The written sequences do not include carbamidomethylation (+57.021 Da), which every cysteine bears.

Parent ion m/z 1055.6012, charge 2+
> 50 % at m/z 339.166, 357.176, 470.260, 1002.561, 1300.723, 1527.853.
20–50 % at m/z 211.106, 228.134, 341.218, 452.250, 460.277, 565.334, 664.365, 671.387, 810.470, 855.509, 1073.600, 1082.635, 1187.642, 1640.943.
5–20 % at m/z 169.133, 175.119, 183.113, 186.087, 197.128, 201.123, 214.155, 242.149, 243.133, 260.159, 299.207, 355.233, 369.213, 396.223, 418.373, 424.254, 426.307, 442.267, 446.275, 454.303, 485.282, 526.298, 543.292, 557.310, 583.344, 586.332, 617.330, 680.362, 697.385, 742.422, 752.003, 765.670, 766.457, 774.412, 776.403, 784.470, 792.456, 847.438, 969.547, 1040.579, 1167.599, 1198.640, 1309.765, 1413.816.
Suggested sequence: EVQLINIINAPLQGFKIAE (prob. 0.99)
Calculated mass: 2109.1834 Da
Matched intensity: 76%
From protein: Uncharacterized protein (LOC112291799, A0A2K1JIX3)
Termini: one end was not made by the enzyme
Peak assignments:
int. NA 186.087
a2 201.123
b2-H2O 211.106
int. QL-CO 214.155
int. VQ 228.134
int. QL 242.149
b3-H2O 339.166
int. VQL 341.218
int. QLI 355.233
b3 357.176
int. INAP 396.223
y4-H2O 442.267
int. GFKI 446.275
b4-H2O 452.250
int. VQLI 454.303
y4 460.277
b4 470.260
int. PLQGF 543.292
b5-H2O 565.334
b5 583.344
y6 664.365
int. PLQGFK 671.387
b6-NH3 680.362
b6 697.385
y7-H2O 774.412
b7-H2O 792.456
b7 810.470
y9 1002.561
y10 1073.600
y11 1187.642
y12 1300.723
y13 1413.816
y14 1527.853
y15 1640.943

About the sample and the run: Conditions of this sample: organism: Physcomitrella patens. Digested with trypsin. For these measurements the instrument was Q Exactive.